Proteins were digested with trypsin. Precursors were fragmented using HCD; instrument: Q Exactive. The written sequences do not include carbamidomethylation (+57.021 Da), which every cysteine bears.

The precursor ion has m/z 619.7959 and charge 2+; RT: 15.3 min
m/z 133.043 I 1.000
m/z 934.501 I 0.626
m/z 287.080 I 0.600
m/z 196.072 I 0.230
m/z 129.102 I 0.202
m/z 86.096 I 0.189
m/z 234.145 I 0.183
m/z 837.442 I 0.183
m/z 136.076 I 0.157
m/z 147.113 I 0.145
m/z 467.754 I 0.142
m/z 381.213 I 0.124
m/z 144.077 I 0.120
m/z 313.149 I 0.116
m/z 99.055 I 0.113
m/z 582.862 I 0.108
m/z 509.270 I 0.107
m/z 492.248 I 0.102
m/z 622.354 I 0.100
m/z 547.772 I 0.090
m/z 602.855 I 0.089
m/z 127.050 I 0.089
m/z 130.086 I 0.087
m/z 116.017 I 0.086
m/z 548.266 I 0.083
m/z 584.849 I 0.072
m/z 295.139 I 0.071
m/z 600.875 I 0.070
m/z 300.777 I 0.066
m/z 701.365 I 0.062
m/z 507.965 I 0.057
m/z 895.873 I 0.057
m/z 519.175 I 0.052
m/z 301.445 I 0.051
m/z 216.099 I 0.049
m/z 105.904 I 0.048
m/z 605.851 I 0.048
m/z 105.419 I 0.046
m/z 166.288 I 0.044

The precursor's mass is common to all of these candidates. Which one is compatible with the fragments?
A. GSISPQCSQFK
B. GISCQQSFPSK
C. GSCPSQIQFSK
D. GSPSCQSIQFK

It is C, GSCPSQIQFSK. Compare the matched b and y ions: 3 for A, 2 for B, 9 for C and 3 for D.

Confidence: firm
Peak assignments: immonium L/I (86.096), b2-H2O (127.050), y1-H2O (129.102), y1-NH3 (130.086), immonium C(cam) (133.043), y1 (147.113), int SQ (216.099), y2 (234.145), b3-H2O (287.080), int PSQ-H2O (295.139), int PSQ (313.149), y3 (381.213), y8^2 (467.754), y4-NH3 (492.248), y4 (509.270), y9^2 (547.772), y5 (622.354), int PSQIQF (701.365), y7 (837.442), y8 (934.501)